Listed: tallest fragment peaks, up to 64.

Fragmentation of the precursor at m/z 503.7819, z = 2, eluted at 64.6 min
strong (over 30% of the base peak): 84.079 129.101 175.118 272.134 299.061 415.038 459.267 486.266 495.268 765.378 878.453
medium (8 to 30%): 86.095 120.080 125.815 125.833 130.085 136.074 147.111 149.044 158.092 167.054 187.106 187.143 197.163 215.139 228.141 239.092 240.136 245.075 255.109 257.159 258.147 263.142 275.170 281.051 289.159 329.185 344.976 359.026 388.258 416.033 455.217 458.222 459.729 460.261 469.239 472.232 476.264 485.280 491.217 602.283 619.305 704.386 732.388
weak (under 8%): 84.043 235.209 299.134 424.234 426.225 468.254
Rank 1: KIDDFIQK
Reliability: 99%
Could also be: none close
Precursor mass error: -0.2 ppm; Explained intensity: 34%; Backbone bonds with an ion: 6 of 7; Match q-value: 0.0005; Order taken from the database: none
Interpreted peaks: 84.043 -> Imm-Q-NH3; 84.079 -> Imm-K-NH3; 86.095 -> Imm-L/I; 120.080 -> Imm-F; 129.101 -> y1-H2O; 130.085 -> y1-NH3; 147.111 -> y1; 257.159 -> y2-H2O; 258.147 -> y2-NH3; 275.170 -> y2; 388.258 -> y3; 455.217 -> b4-NH3; 472.232 -> b4; 495.268 -> prec-NH3++; 602.283 -> b5-NH3; 619.305 -> b5; 732.388 -> b6; 765.378 -> y6; 878.453 -> y7

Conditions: Sample conditions: organism: Saccharomyces cerevisiae. Proteolysis was carried out with trypsin. These are HCD spectra.